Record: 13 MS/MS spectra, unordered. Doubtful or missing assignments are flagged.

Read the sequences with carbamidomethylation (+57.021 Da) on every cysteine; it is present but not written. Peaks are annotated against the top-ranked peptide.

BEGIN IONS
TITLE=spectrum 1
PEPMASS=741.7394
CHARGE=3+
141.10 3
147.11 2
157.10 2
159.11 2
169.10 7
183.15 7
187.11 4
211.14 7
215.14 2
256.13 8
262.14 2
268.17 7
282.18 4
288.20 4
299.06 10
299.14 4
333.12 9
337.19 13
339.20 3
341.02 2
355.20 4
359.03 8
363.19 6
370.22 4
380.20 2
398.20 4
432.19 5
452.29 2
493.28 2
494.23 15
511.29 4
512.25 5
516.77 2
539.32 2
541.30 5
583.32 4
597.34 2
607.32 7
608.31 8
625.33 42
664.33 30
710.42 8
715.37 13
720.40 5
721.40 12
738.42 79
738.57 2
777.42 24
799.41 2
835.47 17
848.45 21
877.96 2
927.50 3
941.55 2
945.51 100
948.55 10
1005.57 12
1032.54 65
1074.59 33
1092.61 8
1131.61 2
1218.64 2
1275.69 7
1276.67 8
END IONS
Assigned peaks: y1 +K at 147.11 | y2 +D at 262.14 | y3 +T at 363.19 | y4 +M at 494.23 | y5 +L at 607.32 | y6 +G at 664.33 | y7 +L at 777.42 | y8 +A at 848.45 | y9 +P at 945.51 | y10 +S at 1032.54 | y10^2 at 516.77 | y11 +V at 1131.61 | y12 +S at 1218.64 | b2 +IP at 211.14 | b6 at 625.33 | b7 +I at 738.42 | b8 +P at 835.47 | b9 +L at 948.55 | b10 +G at 1005.57 | b11 +S at 1092.61 | y9-18 at 927.50 | b5-18 at 493.28 | b6-17 at 608.31 | b7-18 at 720.40 | b11-18 at 1074.59 | a2 at 183.15 | a6 at 597.34 | a7 at 710.42 | internal-PA-28 at 141.10 | internal-SV-28 at 159.11 | internal-PA at 169.10 | internal-SV at 187.11 | internal-SPA at 256.13 | internal-PLG at 268.17 | internal-PAL at 282.18 | internal-PNS at 299.14 | internal-PALG at 339.20 | internal-PLGS at 355.20 | internal-PNSV at 398.20 | internal-PALGL at 452.29 | internal-PNSVN at 512.25 | internal-PLGSVS at 541.30 | internal-PALGLM at 583.32
Top hit: IPNSVNIPLGSVSPALGLMTDK, probability 99%

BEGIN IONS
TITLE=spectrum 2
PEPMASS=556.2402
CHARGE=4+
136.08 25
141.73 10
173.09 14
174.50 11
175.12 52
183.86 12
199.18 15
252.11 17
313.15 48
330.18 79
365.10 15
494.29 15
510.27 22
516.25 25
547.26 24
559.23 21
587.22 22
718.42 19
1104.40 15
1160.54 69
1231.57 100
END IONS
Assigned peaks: y1 +R at 175.12 | y3 +YR at 494.29 | y8^2 at 516.25 | y9 +E at 1160.54 | y10 +A at 1231.57 | b2 +NH at 252.11 | b5 +DGY at 587.22 | a5 at 559.23 | internal-TA at 173.09 | immonium Y at 136.08
Top hit: NHDGYTSDTAESTSFDYRR, probability 90%

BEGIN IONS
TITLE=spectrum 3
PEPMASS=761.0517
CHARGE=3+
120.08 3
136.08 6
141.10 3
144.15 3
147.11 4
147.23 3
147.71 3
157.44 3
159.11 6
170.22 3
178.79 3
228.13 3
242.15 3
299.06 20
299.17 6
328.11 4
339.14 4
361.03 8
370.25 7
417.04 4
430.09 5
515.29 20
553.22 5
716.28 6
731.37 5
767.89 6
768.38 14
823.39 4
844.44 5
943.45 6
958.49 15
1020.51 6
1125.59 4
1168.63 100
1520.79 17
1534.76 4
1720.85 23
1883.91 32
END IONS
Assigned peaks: y5 at 515.29 | y7 +SE at 731.37 | y8 +I at 844.44 | y9 +N at 958.49 | y11 +PL at 1168.63 | y15 at 1534.76 | y15^2 at 767.89 | y16 +W at 1720.85 | y17 +Y at 1883.91 | y19^2 +GV at 1020.51 | b3 +AGL at 242.15 | b4 +G at 299.17 | internal-LN at 228.13 | immonium Y at 136.08
Top hit: AGLGVYWGDGHPLNISEPVSGR, probability 90%

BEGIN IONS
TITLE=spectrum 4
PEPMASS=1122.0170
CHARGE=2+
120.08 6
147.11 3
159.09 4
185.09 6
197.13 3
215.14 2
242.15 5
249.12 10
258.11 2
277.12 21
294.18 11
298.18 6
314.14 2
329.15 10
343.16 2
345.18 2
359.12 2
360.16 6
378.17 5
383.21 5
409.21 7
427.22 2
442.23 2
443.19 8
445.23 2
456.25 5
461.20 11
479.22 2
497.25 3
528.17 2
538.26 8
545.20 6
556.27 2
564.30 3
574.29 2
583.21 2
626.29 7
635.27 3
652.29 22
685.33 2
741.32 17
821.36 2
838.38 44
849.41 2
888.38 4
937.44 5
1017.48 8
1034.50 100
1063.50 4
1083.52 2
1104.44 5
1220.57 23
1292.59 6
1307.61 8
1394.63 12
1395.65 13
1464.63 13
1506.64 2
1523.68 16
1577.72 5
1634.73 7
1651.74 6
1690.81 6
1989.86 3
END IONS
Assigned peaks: y1 +K at 147.11 | y2 +F at 294.18 | y3 +D at 409.21 | y4 +E at 538.26 | y5 +N at 652.29 | y6 +W at 838.38 | y7 +V at 937.44 | y8 +P at 1034.50 | y9 +W at 1220.57 | y10 +S at 1307.61 | y11 +S at 1394.63 | y12 +E at 1523.68 | y13 +Q at 1651.74 | b2 +FE at 277.12 | b3 +T at 378.17 | b4 +T at 479.22 | y5-17 at 635.27 | y6-17 at 821.36 | y8-17 at 1017.48 | y12-17 at 1506.64 | y13-17 at 1634.73 | b3-18 at 360.16 | b4-18 at 461.20 | b5-18 at 574.29 | a2 at 249.12 | internal-PV at 197.13 | internal-TL at 215.14 | internal-LQ at 242.15 | internal-QE at 258.11 | internal-NED at 359.12 | internal-WPV at 383.21 | internal-PVWN at 497.25 | internal-WNED at 545.20 | internal-PVWNE at 626.29 | internal-PVWNED at 741.32 | immonium F at 120.08 | immonium W at 159.09
Top hit: FETTLQESSWPVWNEDFK, probability 99%

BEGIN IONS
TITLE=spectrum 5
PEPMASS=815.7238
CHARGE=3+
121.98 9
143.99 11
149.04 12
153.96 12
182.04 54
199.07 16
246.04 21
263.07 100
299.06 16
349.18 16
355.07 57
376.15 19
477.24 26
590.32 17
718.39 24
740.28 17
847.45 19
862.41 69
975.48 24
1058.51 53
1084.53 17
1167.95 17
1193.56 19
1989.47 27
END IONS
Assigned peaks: y3 +SSR at 349.18 | y4 +Q at 477.24 | y5 +I at 590.32 | y6 +Q at 718.39 | y8 +EQ at 975.48 | y10 +AM(ox) at 1193.56 | b2 +DM(ox) at 263.07 | b3 +I at 376.15 | b2-64 at 199.07
Top hit: DM(ox)IEQQQHLLAM(ox)EQQIQSSR, probability 90%

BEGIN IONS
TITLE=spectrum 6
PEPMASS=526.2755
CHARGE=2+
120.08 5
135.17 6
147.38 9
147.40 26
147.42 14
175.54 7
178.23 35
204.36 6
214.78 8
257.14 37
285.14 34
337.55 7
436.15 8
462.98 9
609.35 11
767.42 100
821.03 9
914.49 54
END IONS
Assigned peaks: y5 at 609.35 | y7 +SA at 767.42 | y8 +F at 914.49 | b2 +HF at 285.14 | a2 at 257.14 | immonium F at 120.08
Top hit: HFSAPSHIR, probability 90%

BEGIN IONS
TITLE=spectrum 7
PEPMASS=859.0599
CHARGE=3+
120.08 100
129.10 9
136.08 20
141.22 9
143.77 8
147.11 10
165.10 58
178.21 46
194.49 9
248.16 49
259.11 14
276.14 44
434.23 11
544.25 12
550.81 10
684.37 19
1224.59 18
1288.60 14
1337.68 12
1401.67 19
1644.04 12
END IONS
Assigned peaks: y1 +K at 147.11 | y2 +T at 248.16 | y4 +AD at 434.23 | y6 +HI at 684.37 | y11 at 1288.60 | y12 +I at 1401.67 | b2 +FQ at 276.14 | y1-18 at 129.10 | y11-64 at 1224.59 | y12-64 at 1337.68 | b2-17 at 259.11 | immonium F at 120.08 | immonium Y at 136.08
Top hit: FQSGSELDFYIDNDM(ox)IHIADTK, probability 90%

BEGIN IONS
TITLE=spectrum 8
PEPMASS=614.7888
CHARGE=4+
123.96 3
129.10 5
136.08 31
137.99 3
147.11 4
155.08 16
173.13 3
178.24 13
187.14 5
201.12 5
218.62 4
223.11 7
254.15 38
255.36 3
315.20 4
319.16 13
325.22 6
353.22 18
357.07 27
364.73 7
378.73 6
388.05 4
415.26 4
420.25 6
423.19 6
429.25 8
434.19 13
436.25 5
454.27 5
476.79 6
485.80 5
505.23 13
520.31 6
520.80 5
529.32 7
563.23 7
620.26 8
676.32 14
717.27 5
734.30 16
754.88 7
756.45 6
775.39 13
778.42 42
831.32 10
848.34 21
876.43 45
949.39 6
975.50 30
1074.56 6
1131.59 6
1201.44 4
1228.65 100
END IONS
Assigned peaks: y1 +K at 147.11 | y4 +NED at 505.23 | y5 +D at 620.26 | y6 +N at 734.30 | y7 +N at 848.34 | y8 +T at 949.39 | b7 at 756.45 | b7^2 at 378.73 | b8^2 +T at 429.25 | b9^2 +I at 485.80 | b10^2 +S at 529.32 | y1-18 at 129.10 | y6-17 at 717.27 | y7-17 at 831.32 | b8-18^2 at 420.25 | b9-18^2 at 476.79 | b10-18^2 at 520.31 | b10-17^2 at 520.80 | immonium Y at 136.08
Top hit: RKPGAFVTISYGDDTNNDNEDK, probability 90%

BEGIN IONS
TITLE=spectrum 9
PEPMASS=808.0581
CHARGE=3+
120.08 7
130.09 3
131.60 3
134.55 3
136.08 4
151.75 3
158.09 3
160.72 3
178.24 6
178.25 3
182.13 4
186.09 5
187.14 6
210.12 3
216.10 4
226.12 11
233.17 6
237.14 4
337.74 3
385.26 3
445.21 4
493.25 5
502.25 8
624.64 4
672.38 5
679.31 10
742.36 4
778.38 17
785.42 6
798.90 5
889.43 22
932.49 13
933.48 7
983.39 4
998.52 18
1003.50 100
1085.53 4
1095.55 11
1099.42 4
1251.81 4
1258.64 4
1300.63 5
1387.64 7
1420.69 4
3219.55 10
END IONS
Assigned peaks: y4 at 493.25 | y6 +GE at 679.31 | y7 +V at 778.38 | y9 +PQ at 1003.50 | y9^2 at 502.25 | b2 +HV at 237.14 | b6 at 742.36 | b7 +F at 889.43 | b7^2 at 445.21 | y1-17 at 158.09 | b9-18 at 1085.53 | internal-TN at 216.10 | internal-PQ at 226.12 | immonium F at 120.08
Top hit: HVEQTFFLTNMAPQVGEGFNR, probability 90%

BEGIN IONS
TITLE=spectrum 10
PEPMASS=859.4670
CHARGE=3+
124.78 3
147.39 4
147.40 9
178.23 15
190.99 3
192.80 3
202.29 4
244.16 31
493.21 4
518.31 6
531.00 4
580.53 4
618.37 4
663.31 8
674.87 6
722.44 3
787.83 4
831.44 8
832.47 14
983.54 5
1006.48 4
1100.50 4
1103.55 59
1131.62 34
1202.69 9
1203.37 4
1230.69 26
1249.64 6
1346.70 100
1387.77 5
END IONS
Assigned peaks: y2 +PK at 244.16 | y11 at 1249.64 | y12 +P at 1346.70 | b5 at 518.31 | b8 +VNT at 832.47 | b11 +LEG at 1131.62 | b12 +V at 1230.69 | a12 at 1202.69
Top hit: LPAHVVNTLEGVPPSQVIQTHDPK, probability 90%

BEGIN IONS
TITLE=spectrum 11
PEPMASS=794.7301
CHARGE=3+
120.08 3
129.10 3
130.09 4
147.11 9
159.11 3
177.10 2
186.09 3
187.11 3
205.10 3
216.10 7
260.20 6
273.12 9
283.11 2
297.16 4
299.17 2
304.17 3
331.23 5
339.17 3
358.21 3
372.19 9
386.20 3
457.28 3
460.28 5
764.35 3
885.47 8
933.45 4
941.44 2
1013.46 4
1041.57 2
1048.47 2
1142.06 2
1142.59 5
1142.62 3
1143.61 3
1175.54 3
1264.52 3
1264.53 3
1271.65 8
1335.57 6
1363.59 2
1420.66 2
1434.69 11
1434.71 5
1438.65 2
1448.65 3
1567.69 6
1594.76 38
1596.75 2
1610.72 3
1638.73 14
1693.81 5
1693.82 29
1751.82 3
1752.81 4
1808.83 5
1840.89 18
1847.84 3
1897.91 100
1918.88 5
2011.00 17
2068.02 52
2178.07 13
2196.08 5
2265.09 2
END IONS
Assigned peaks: y1 +K at 147.11 | y2 +I at 260.20 | y3 +A at 331.23 | y4 +E at 460.28 | y8 at 885.47 | y9 +R at 1041.57 | y10 +T at 1142.62 | y11 +E at 1271.65 | y12 +Y at 1434.71 | y14 +VC at 1693.82 | y15 +F at 1840.89 | y16 +G at 1897.91 | y17 +I at 2011.00 | y18 +G at 2068.02 | y19 +Q at 2196.08 | y20^2 +S at 1142.06 | b2 +VS at 187.11 | b4 +QG at 372.19 | b14 at 1594.76 | y1-18 at 129.10 | y1-17 at 130.09 | y7-17^2 at 386.20 | y19-18 at 2178.07 | y20-18 at 2265.09 | b3-18 at 297.16 | a2 at 159.11 | internal-GF-28 at 177.10 | internal-QG at 186.09 | internal-GF at 205.10 | internal-SQ at 216.10 | internal-SQG at 273.12 | internal-QGI at 299.17 | internal-GFV at 304.17 | immonium F at 120.08 | y10 isotope at 1143.61
Top hit: VSQGIGFVCYETRPQAEEAIK, probability 99%

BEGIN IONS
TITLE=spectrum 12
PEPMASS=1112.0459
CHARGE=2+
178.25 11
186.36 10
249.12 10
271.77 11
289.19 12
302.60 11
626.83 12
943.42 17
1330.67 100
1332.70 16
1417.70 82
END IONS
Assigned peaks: y3 +AAK at 289.19 | y13 at 1330.67 | y14 +S at 1417.70 | internal-TF at 249.12
Top hit: VDTETFLSPDTCGGIELVAAK, probability 60%

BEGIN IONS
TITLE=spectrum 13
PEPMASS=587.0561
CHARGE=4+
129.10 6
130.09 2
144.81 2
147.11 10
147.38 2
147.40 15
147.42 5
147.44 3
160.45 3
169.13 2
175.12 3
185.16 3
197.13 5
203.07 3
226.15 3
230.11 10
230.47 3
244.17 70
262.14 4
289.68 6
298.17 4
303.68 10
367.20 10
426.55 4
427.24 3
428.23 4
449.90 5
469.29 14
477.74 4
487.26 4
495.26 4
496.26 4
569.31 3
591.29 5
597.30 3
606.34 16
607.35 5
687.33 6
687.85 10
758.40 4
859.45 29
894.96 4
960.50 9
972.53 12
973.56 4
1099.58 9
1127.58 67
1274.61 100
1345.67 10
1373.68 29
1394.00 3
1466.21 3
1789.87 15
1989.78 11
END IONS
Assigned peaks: y1 +K at 147.11 | y2 +P at 244.17 | y7 at 758.40 | y8 +T at 859.45 | y9 +I at 972.53 | b4 at 469.29 | b5^2 +H at 303.68 | b10 at 1127.58 | b11 +M(ox) at 1274.61 | b12 +V at 1373.68 | b13^3 +I at 496.26 | y1-18 at 129.10 | y1-17 at 130.09 | y2-18 at 226.15 | a10 at 1099.58
Top hit: RAQLHPETGHM(ox)VITSNVVDPK, probability 99%

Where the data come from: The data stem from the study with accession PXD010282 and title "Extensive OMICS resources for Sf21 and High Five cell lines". The study covers Spodoptera frugiperda and Trichoplusia ni. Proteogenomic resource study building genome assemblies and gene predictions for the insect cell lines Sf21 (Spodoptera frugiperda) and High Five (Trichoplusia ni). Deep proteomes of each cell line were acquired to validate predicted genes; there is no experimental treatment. Proteolytic enzyme: trypsin. These are deconvoluted peaks, so an ion of higher charge, the precursor included, can appear at its 1+ m/z.